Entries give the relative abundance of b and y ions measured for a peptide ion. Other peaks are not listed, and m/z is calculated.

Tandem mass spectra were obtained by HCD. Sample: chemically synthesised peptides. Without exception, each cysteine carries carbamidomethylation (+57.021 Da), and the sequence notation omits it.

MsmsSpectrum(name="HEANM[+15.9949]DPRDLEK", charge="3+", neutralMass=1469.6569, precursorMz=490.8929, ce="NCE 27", mz_array=[147.1128,226.5981,267.1088,276.1554,300.1158,330.6874,338.1459,357.6292,379.2138,389.2395,452.1888,504.2664,541.7196,567.2664,598.2617,599.2242,602.7850,660.3675,662.7830,667.3063,714.2512,757.4203,872.4472], intensity_array=[7,1,7,1,1,1,1,1,100,3,1,1,3,1,2,1,6,1,8,5,25,1,1], ann=["y1","b4++","b2","y2","b5++","y5++","b3","b6++","y6++","y3","b4","y4","b9++","y9++","b10++","b5","y10++","y5","b11++","y11++","b6","y6","y7"])

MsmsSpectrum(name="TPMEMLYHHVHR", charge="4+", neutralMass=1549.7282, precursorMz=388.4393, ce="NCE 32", mz_array=[175.1190,199.1077,274.6562,312.1779,330.1482,343.1857,411.2463,424.7173,459.1908,481.2594,546.7796,548.3052,590.2313,611.3009,676.8212,685.3641,848.4274], intensity_array=[59,11,30,32,8,64,41,34,28,12,7,100,8,12,10,36,15], ann=["y1","b2","y4++","y2","b3","y5++","y3","y6++","b4","y7++","y8++","y4","b5","y9++","y10++","y5","y6"])

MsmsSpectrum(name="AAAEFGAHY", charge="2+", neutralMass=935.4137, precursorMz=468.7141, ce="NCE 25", mz_array=[143.0815,182.0812,214.1186,224.1030,297.6372,319.1401,343.1612,362.1585,378.1772,390.1772,397.6770,433.1956,447.1987,490.2296,547.2511,594.2671,618.2882,723.3097,755.3471,794.3468,865.3839], intensity_array=[67,2,26,1,3,23,12,2,1,5,12,5,34,2,1,89,1,41,1,100,11], ann=["b2","y1","b3","y4++","y5++","y2","b4","y6++","b8++","y3","y7++","y8++","y4","b5","b6","y5","b7","y6","b8","y7","y8"])

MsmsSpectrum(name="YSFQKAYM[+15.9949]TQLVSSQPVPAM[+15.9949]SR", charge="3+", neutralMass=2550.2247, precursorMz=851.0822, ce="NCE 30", mz_array=[175.1190,251.1026,262.1510,289.1418,387.2024,398.1711,526.2296,568.7577,577.2762,632.7870,676.3447,689.3290,725.3617,738.8632,773.3975,888.4250,901.4560,988.4880,1035.4604,1075.5200,1136.5081,1174.5885,1264.5667,1287.6726,1377.6508], intensity_array=[2,5,1,9,5,2,3,5,50,21,5,16,10,2,100,5,6,11,8,23,2,4,8,2,3], ann=["y1","b2","y2","y5++","y7++","b3","b4","b9++","y5","b10++","y6","b11++","b6","b12++","y7","b7","y8","y9","b8","y10","b9","y11","b10","y12","b11"])

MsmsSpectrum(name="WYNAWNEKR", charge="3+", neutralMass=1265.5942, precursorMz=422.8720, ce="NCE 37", mz_array=[175.1190,273.6534,303.2139,350.1499,366.6930,402.2116,432.2565,459.2330,464.1928,535.2300,546.2994,732.3787,803.4158,917.4588], intensity_array=[77,4,69,4,8,11,31,3,2,2,100,63,38,18], ann=["y1","y4++","y2","b2","y5++","y6++","y3","y7++","b3","b4","y4","y5","y6","y7"])

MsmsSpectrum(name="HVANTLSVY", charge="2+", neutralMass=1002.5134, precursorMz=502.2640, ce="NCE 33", mz_array=[182.0812,237.1346,262.1348,281.1496,308.1717,318.6768,362.1928,368.1816,422.2146,523.2623,636.3464,723.3784,822.4468], intensity_array=[100,47,5,24,11,3,16,2,24,88,23,44,10], ann=["y1","b2","b5++","y2","b3","b6++","b7++","y3","b4","b5","b6","b7","b8"])

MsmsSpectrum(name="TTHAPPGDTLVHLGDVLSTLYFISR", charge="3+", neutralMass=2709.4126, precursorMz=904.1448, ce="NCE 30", mz_array=[175.1190,262.1510,340.1616,411.1987,522.3035,614.3094,662.3256,670.8515,685.3668,756.8757,798.4509,810.9409,899.4985,967.5410,986.5306,991.4843,1053.5652,1090.5527,1099.6146,1102.0916,1150.6179,1186.1365,1198.6830,1313.7100,1370.7314,1483.8156,1620.8744], intensity_array=[5,1,39,40,2,6,2,3,6,3,3,10,2,6,14,2,7,8,13,11,100,10,12,6,21,12,8], ann=["y1","y2","b3","b4","y4","b12++","b7","b13++","y5","b15++","y6","y14++","y7","y17++","y8","b10","y19++","b11","y9","y20++","y21++","y22++","y10","y11","y12","y13","y14"])

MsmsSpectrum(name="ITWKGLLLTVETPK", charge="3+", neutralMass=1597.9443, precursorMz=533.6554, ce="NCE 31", mz_array=[147.1128,215.1390,244.1656,287.1658,337.6896,345.2133,401.2183,406.7551,474.2558,529.3133,573.3243,586.3348,599.8739,674.3719,692.9136,699.4188,726.9267,743.4374,787.4560,812.5029,900.5400,925.5870,1070.6456], intensity_array=[16,26,63,4,8,19,2,3,36,4,47,10,13,100,13,38,3,21,28,63,8,12,17], ann=["y1","b2","y2","y5++","y6++","y3","b3","b7++","y4","b4","y5","b5","y11++","y6","y12++","b6","b13++","y13++","y7","b7","y8","b8","y10"])

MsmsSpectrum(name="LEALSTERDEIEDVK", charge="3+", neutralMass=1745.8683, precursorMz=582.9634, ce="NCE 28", mz_array=[147.1128,243.1339,246.1812,314.1711,361.2082,427.2551,490.2508,502.2564,508.2564,514.2871,566.7776,572.7776,603.3348,617.3015,629.3197,660.8175,717.3596,732.3774,744.3774,751.3545,752.8781,817.3994,847.4044,1003.5055,1015.5055,1144.5481,1233.5957,1257.6321,1320.6278], intensity_array=[6,28,16,10,2,1,1,1,1,1,1,1,1,4,1,22,19,1,2,1,100,29,1,1,1,1,1,1,1], ann=["y1","b2","y2","b3","y3","b4","y4","y8++","b9++","b5","y9++","b10++","y5","y10++","b11++","y11++","y12++","y6","b7","b13++","y13++","y14++","y7","y8","b9","b10","y10","b11","y11"])

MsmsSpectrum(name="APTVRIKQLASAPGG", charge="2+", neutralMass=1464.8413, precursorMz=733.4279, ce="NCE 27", mz_array=[133.0608,169.0972,230.1135,270.1448,301.1506,369.2133,388.1827,447.7796,459.2198,504.3217,525.3143,539.8402,572.3038,583.3562,618.8748,638.3984,667.4012,695.9119,697.9094,700.3624,766.4934,828.4574,894.5519,1007.6360,1078.6731,1097.6426,1165.7052,1236.7423,1297.7587], intensity_array=[1,3,100,1,13,1,2,2,2,3,3,6,2,12,50,4,6,4,2,1,6,1,3,6,11,1,8,57,1], ann=["y2","b2","y3","b3","y4","b4","y5","b8++","y6","b9++","b5","b10++","y7","b11++","b12++","b6","b13++","b14++","y14++","y8","b7","y9","b8","b9","b10","y11","b11","b12","y13"])

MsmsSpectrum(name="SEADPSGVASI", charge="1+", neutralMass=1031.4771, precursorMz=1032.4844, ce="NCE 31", mz_array=[217.0819,288.1190,403.1460,587.2308,630.3457,644.2522,743.3206,814.3577], intensity_array=[26,11,30,12,72,37,100,29], ann=["b2","b3","b4","b6","y7","b7","b8","b9"])

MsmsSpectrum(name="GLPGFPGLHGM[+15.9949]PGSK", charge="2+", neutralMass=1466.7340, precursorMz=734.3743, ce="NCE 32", mz_array=[147.1128,171.1128,234.1448,268.1656,291.1663,325.1870,388.2191,450.2238,467.2507,472.2554,498.7502,535.2545,569.3082,572.2844,592.2759,600.7952,649.3215,705.8635,729.3348,842.4189,876.4727,899.4404,933.4941,996.4931,1080.5295,1143.5615,1200.5830,1234.6038,1297.6357], intensity_array=[4,4,3,4,1,7,19,2,3,11,47,2,5,12,13,6,100,1,14,2,1,7,11,67,1,3,5,2,6], ann=["y1","b2","y2","b3","y3","b4","y4","y9++","b10++","b5","y10++","y5","b6","y11++","y6","y12++","y13++","y14++","y7","y8","b9","y9","b10","y10","b11","y11","y12","b13","y13"])